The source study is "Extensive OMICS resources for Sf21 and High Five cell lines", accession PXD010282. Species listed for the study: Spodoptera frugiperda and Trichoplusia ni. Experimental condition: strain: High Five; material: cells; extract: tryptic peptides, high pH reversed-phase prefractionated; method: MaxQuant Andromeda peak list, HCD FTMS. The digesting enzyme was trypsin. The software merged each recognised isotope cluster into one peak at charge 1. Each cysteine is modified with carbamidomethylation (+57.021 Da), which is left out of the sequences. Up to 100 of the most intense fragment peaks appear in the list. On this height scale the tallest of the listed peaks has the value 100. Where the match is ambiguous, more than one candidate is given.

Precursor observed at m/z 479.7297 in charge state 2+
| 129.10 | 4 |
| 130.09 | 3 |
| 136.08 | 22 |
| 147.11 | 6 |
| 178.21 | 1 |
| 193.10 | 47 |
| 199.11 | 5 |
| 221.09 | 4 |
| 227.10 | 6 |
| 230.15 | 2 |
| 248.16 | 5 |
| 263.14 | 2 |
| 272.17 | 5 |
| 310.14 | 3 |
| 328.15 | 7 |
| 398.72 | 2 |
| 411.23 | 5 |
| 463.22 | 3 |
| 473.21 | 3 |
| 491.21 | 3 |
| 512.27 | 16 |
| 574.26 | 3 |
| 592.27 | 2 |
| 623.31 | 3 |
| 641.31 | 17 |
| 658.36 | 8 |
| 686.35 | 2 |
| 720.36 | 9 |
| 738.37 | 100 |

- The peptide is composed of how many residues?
  Its length is 8 residues.

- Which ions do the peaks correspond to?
  y(6) = 738.37; a(2) = 193.10; Y immonium = 136.08; y(5) = 641.31; y(4) = 512.27; y(6)-H2O = 720.36; int(PET) = 328.15; int(PE) = 227.10; y(1) = 147.11; y(3) = 411.23; y(2) = 248.16; int(PE-CO) = 199.11; y(1)-H2O = 129.10; b(2) = 221.09; y(5)-H2O = 623.31; int(YPET) = 491.21; int(PET-H2O) = 310.14; y(1)-NH3 = 130.09; y(2)-H2O = 230.15

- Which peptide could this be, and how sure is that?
  1. GYPETYTK (firm)

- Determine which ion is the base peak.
  The peak at m/z 738.37 is assigned to y(6), which represents the last 6 residues (PETYTK), charge 1+.